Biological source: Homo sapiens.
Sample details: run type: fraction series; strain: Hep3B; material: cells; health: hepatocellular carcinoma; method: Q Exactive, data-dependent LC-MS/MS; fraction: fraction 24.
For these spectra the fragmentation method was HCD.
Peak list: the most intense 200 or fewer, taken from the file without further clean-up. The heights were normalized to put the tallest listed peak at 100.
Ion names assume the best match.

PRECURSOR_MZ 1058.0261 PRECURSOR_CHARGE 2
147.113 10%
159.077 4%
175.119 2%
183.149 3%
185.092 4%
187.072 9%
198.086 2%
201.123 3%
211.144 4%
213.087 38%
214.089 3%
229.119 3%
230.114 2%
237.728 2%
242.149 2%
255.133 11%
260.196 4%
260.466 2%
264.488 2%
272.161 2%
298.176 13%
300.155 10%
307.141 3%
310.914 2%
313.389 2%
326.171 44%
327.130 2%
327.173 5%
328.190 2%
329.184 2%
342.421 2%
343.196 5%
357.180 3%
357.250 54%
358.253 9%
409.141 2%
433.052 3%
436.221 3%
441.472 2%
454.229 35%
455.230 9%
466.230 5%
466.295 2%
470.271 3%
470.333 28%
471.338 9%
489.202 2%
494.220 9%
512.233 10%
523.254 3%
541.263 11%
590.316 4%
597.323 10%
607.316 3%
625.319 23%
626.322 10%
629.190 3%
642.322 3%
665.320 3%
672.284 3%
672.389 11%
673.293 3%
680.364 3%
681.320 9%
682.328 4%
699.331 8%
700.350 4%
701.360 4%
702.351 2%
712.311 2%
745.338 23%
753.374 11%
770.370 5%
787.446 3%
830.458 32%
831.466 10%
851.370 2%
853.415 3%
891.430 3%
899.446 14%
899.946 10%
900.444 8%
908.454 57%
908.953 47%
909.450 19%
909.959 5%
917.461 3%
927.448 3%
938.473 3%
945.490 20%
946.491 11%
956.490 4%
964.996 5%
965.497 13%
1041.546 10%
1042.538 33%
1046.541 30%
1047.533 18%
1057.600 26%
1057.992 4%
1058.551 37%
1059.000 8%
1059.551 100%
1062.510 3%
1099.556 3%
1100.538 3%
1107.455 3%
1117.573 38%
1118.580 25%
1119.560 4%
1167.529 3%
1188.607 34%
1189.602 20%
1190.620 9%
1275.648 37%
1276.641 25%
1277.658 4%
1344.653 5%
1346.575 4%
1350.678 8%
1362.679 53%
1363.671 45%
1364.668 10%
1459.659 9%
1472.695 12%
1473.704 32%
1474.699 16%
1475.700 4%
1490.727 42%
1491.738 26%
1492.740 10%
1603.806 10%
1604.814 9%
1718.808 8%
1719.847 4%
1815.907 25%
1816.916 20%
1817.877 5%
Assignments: y1 (147.113); a2 (159.077); internal LP-CO (183.149); internal PD-CO (185.092); b2 (187.072); internal DI-CO (201.123); internal LP (211.144); internal PD (213.087); internal PD isotope (214.089); internal DI (229.119); internal SAA (230.114); internal IQ (242.149); y2 (260.196); a3 (272.161); b3 (300.155); internal LPD (326.171); internal LPD isotope (327.173); internal IQS (329.184); internal DIQ (357.180); y3 (357.250); y3 isotope (358.253); internal PDIQ (454.229); internal PDIQ isotope (455.230); y4 (470.333); y4 isotope (471.338); b5-H2O (494.220); b5 (512.233); internal PDIQS (541.263); a6 (597.323); b6-H2O (607.316); b6 (625.319); b6 isotope (626.322); y6 (672.389); b7 (753.374); y8 (830.458); y8 isotope (831.466); y18-H2O++ (899.446); y18-H2O++ isotope (899.946); y18-H2O++ 2nd isotope (900.444); y18++ (908.454); y18++ isotope (908.953); y18++ 2nd isotope (909.450); y18++ 3rd isotope (909.959); b9 (927.448); y9 (945.490); y9 isotope (946.491); y19-NH3++ (956.490); y19++ (964.996); y10 (1046.541); y11-H2O (1099.556); y11-NH3 (1100.538); y11 (1117.573); y11 isotope (1118.580); y12 (1188.607); y12 isotope (1189.602); y13 (1275.648); y13 isotope (1276.641); y14-H2O (1344.653); y14 (1362.679); y14 isotope (1363.671); y14 2nd isotope (1364.668); y15-H2O (1472.695); y15-NH3 (1473.704); y15-NH3 isotope (1474.699); y15-NH3 2nd isotope (1475.700); y15 (1490.727); y15 isotope (1491.738); y15 2nd isotope (1492.740); y16 (1603.806); y16 isotope (1604.814); y18 (1815.907); y18 isotope (1816.916)
Possible peptides:
* N(deam)ALPDIQSSAATDGTSDLPLK, probability 0.99
Theoretical neutral mass: 2114.0379 Da | Precursor mass error: -0.1 ppm | Intensity explained: 71% | Taxon: Homo sapiens | Neutral mass: 2114.038 Da | Order taken from the database: N1-A2, P4-D5, G14-T15, S16-D17